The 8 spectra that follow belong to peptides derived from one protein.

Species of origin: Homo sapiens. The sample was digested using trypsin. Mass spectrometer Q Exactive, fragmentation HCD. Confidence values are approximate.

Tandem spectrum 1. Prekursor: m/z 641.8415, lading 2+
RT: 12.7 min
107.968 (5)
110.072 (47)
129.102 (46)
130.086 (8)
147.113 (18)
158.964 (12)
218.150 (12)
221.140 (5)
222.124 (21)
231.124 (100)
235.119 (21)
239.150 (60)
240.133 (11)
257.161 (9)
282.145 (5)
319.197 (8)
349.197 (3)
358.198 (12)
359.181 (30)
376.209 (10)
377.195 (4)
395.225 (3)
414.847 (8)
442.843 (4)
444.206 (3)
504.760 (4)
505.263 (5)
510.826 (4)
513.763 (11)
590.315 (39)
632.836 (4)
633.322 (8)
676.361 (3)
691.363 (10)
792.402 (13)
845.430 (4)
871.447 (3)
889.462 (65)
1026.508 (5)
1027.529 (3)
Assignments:
ion	m/z
y1 +K	147.113
y2 +A	218.150
y3 +T	319.197
y6 +PSS	590.315
y7 +T	691.363
y8 +T	792.402
y9 +P	889.462
y10(2+) +H	513.763
b2 +QK	257.161
y1-18	129.102
y1-17	130.086
y9-18	871.447
y10-18(2+)	504.760
b2-18	239.150
b2-17	240.133
b3-18	376.209
b3-17	377.195
parent-18(2+)	632.836
parent-17(2+)	633.322
int(HP)	235.119
int(PSSTA)	444.206
imm. H	110.072
y10-18(2+)+i	505.263
Peptide candidates:
1) QKHPTTPSSTAK	0.99

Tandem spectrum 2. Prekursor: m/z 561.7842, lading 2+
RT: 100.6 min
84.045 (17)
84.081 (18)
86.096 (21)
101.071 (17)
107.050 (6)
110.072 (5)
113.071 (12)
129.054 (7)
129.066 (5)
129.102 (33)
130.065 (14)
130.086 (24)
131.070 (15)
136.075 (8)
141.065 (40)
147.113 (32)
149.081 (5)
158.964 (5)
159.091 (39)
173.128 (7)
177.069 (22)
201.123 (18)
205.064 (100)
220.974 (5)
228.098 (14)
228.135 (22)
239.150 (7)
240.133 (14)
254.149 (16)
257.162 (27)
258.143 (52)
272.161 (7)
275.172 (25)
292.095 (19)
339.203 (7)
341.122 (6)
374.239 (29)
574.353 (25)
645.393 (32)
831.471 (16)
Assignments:
ion	m/z
y1 +K	147.113
y2 +Q	275.172
y3 +V	374.239
y5 +SL	574.353
y6 +A	645.393
y7 +W	831.471
b2 +M(ox)G	205.064
b3 +S	292.095
y1-18	129.102
y1-17	130.086
y2-18	257.162
y2-17	258.143
b2-64	141.065
b3-64	228.098
a2	177.069
int(SL-28)	173.128
int(SL)	201.123
int(VQ)	228.135
int(ASL-18)	254.149
int(ASL)	272.161
imm. Q-17	84.045
imm. K-17	84.081
imm. L/I	86.096
imm. Q	101.071
imm. W	159.091
Peptide candidates:
1) M(ox)GSWASLVQK	0.99

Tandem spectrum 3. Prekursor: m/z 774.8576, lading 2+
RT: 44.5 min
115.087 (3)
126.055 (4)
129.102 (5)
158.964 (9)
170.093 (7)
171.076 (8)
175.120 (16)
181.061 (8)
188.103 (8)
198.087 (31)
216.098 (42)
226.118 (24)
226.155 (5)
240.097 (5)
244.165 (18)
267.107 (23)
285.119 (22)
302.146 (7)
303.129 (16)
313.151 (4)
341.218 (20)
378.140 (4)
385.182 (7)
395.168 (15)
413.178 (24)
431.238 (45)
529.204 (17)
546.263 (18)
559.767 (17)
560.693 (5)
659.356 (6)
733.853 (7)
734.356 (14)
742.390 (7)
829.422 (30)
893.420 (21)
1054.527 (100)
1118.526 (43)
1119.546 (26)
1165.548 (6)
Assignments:
ion	m/z
y1 +R	175.120
y3 +QQ	431.238
y4 +D	546.263
y5 +L	659.356
y7 +SM(ox)	893.420
y9 +PQ	1118.526
y9(2+)	559.767
b2 +QS	216.098
b3 +S	303.129
y6-64	742.390
y7-64	829.422
y9-64	1054.527
b2-18	198.087
b3-18	285.119
b4-18	413.178
a2	188.103
int(QP)	226.118
int(SQP)	313.151
Peptide candidates:
1) QSSQPQSM(ox)LDQQR	0.99

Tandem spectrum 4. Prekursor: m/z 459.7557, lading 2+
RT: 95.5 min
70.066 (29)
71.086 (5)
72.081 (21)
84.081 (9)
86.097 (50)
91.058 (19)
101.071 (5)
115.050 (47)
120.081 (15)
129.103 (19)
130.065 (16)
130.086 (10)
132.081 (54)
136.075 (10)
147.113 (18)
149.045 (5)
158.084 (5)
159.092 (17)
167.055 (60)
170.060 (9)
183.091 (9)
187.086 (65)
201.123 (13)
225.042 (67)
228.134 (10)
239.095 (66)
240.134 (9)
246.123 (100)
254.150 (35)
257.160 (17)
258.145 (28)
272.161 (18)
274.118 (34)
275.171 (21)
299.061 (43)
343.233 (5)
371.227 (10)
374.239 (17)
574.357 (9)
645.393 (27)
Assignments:
ion	m/z
y1 +K	147.113
y2 +Q	275.171
y3 +V	374.239
y5 +SL	574.357
y6 +A	645.393
b2 +SW	274.118
y1-18	129.103
y1-17	130.086
y2-18	257.160
y2-17	258.145
a2	246.123
int(ASL-18)	254.150
int(ASL)	272.161
int(ASLV)	371.227
imm. V	72.081
imm. K-17	84.081
imm. L/I	86.097
imm. Q	101.071
imm. W	159.092
Peptide candidates:
1) SWASLVQK	0.99

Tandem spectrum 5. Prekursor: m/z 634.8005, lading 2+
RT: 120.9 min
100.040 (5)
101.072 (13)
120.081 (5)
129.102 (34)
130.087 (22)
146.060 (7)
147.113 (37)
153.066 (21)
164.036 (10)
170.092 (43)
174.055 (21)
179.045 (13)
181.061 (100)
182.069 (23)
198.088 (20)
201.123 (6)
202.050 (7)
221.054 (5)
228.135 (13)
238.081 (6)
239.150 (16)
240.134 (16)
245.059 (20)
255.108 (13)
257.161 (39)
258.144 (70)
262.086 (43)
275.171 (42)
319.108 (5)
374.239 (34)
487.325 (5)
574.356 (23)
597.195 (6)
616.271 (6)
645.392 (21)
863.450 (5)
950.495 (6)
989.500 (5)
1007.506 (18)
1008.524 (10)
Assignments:
ion	m/z
y1 +K	147.113
y2 +Q	275.171
y3 +V	374.239
y4 +L	487.325
y5 +S	574.356
y6 +A	645.392
y7 +W(diox)	863.450
y8 +S	950.495
y9 +G	1007.506
b2 +NM(ox)	262.086
b3 +G	319.108
y1-18	129.102
y1-17	130.087
y2-18	257.161
y2-17	258.144
y9-18	989.500
b2-64	198.088
b2-17	245.059
b3-64	255.108
int(SL)	201.123
int(VQ)	228.135
imm. Q	101.072
Peptide candidates:
1) NM(ox)GSW(diox)ASLVQK	0.90

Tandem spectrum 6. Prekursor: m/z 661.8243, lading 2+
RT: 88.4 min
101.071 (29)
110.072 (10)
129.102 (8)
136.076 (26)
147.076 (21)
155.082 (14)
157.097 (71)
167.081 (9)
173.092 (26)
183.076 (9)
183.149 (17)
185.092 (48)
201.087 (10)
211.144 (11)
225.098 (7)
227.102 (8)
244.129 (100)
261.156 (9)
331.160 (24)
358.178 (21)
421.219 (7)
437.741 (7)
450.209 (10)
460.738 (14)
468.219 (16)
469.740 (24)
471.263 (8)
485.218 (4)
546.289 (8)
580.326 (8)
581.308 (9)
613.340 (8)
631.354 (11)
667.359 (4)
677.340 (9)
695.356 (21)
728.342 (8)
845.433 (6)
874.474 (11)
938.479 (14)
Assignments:
ion	m/z
y1 +Q	147.076
y2 +P	244.129
y3 +S	331.160
y4 +H	468.219
y5 +I	581.308
y6 +M(ox)	728.342
y7(2+) +L	421.219
y8 +P	938.479
y8(2+)	469.740
b2 +EA	201.087
y2-17	227.102
y4-18	450.209
y8-64	874.474
y8-64(2+)	437.741
y8-18(2+)	460.738
b2-18	183.076
a2	173.092
int(PS-28)	157.097
int(PS-18)	167.081
int(PL-28)	183.149
int(PS)	185.092
int(PL)	211.144
int(HS)	225.098
int(PLM(ox))	358.178
int(PLM(ox)I)	471.263
int(M(ox)IHS)	485.218
int(PLM(ox)IHS)	695.356
imm. Q	101.071
imm. H	110.072
Peptide candidates:
1) EAPSPLM(ox)IHSPQ	0.99

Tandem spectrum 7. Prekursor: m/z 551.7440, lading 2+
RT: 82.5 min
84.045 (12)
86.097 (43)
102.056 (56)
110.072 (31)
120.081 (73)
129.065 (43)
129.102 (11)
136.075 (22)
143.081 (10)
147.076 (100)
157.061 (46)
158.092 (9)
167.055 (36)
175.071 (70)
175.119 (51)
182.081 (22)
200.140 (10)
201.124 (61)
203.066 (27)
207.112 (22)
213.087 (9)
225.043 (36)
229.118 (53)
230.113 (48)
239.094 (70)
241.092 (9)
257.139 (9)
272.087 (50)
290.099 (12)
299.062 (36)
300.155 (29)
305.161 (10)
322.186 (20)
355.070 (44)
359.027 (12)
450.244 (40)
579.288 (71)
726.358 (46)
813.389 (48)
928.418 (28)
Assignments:
ion	m/z
y1 +R	175.119
y2 +F	322.186
y3 +Q	450.244
y4 +E	579.288
y5 +F	726.358
y6 +S	813.389
y7 +D	928.418
b2 +SS	175.071
b3 +D	290.099
y1-17	158.092
y2-17	305.161
b2-18	157.061
b3-18	272.087
a2	147.076
int(SD)	203.066
imm. E-18	84.045
imm. E	102.056
imm. F	120.081
Peptide candidates:
1) SSDSFEQFR	0.99

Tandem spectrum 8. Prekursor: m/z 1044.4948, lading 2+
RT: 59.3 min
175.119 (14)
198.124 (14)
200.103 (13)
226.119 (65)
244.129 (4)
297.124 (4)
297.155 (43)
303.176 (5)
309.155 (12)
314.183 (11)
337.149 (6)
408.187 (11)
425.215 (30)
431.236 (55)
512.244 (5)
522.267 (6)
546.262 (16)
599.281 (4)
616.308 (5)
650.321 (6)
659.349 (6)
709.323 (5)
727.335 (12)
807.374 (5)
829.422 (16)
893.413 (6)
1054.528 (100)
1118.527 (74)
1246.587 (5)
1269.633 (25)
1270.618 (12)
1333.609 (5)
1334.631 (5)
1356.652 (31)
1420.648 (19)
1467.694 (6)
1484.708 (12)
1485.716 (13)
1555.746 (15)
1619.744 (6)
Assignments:
ion	m/z
y1 +R	175.119
y2 +Q	303.176
y3 +Q	431.236
y4 +D	546.262
y5 +L	659.349
y7 +SM(ox)	893.413
y9 +PQ	1118.527
y10 +Q	1246.587
y11 +S	1333.609
y12 +S	1420.648
y14 +AQ	1619.744
b3 +AAT	244.129
y9-64	1054.528
y12-64	1356.652
y13-64	1484.708
y14-64	1555.746
b3-18	226.119
b6-18	522.267
b7-18	650.321
int(QA)	200.103
int(PQA)	297.155
int(PQAQ)	425.215
int(PQAQS)	512.244
int(PQAQSS)	599.281
y13-64+i	1485.716
Peptide candidates:
1) AATPQAQSSQPQSM(ox)LDQQR	0.99

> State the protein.
Bromodomain-containing protein 4 (BRD4, O60885).

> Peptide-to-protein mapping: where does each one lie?
EAPSPLMIHSPQ (1061-1072), NMGSWASLVQK (1198-1208), MGSWASLVQK (1199-1208), SWASLVQK (1201-1208), QKHPTTPSSTAK (1207-1218), SSDSFEQFR (1220-1228), AATPQAQSSQPQSMLDQQR (1307-1325), QSSQPQSMLDQQR (1313-1325).

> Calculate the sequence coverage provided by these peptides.
61/1362 residues (4%).